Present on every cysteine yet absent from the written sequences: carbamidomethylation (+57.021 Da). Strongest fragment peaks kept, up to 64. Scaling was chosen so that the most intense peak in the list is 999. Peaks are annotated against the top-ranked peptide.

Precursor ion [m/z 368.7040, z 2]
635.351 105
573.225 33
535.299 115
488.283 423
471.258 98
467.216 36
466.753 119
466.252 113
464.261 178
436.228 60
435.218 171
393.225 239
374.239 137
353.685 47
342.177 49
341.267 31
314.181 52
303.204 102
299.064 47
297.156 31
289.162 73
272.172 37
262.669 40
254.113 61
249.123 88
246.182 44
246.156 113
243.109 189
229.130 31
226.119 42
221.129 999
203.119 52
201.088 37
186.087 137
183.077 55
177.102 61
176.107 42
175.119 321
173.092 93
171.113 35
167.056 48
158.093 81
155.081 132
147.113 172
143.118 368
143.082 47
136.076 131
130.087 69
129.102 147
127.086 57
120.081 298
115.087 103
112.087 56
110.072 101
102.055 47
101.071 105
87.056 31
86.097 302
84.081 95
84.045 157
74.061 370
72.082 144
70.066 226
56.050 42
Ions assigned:
72.082	imm V
74.061	a1
84.081	imm K-17
87.056	imm N
120.081	imm F
129.102	y1-18
130.087	y1-17
147.113	y1
221.129	a2
243.109	internal NAG
246.182	y2
249.123	b2
303.204	y3
342.177	internal NAGV
374.239	y4
471.258	y5-17
488.283	y5
635.351	y6
Peptide matches:
1. TFNAGVK [near certain, 99%]
Molecular formula: C33H53N9O10 | Monoisotopic mass: 735.3915 Da | Matched intensity: 44% | Bonds covered: 6 of 6 | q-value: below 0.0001

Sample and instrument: The origin of the sample is Frankia alni ACN14a. Recorded for this sample: strain: ACN14a. Peptides were generated by digestion with trypsin. Source instrument: Q Exactive.